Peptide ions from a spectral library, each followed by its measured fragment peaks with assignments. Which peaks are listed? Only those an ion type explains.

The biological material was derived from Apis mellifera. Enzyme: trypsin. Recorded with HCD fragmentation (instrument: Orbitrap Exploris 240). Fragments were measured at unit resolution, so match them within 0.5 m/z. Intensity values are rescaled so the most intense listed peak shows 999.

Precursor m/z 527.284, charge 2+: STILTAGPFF
120.2 999 immonium F
161.2 85 a2
166.2 539 y1
171.2 127 b2-H2O
189.2 145 b2
284.2 387 b3-H2O
302.2 221 b3
313.3 188 y2
397.2 84 b4-H2O
410.3 208 y3
467.2 121 y4
Conf.: near certain

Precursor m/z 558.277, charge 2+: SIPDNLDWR
159.2 77 immonium W
173.2 999 a2
175.2 145 y1
201.2 211 b2
298.2 137 b3
344.2 47 y2-NH3
361.3 956 y2
362.2 178 y2 isotope
458.3 129 y3-H2O or y7^2+
476.3 103 y3
589.3 45 y4
703.4 332 y5
704.4 119 y5 isotope
755.4 130 b7
801.4 50 y6-NH3
818.5 390 y6
819.5 151 y6 isotope
915.5 416 y7
916.5 177 y7 isotope
Conf.: near certain

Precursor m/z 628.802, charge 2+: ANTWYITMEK
129.2 697 y1-H2O
136.2 999 immonium Y
147.2 678 y1
158.2 267 a2
159.2 527 immonium W
186.2 859 b2
269.1 250 b3-H2O
276.2 527 y2
287.2 324 b3
407.3 445 y3
508.3 729 y4
621.3 389 y5
784.4 769 y6
785.5 425 y6 isotope
Conf.: near certain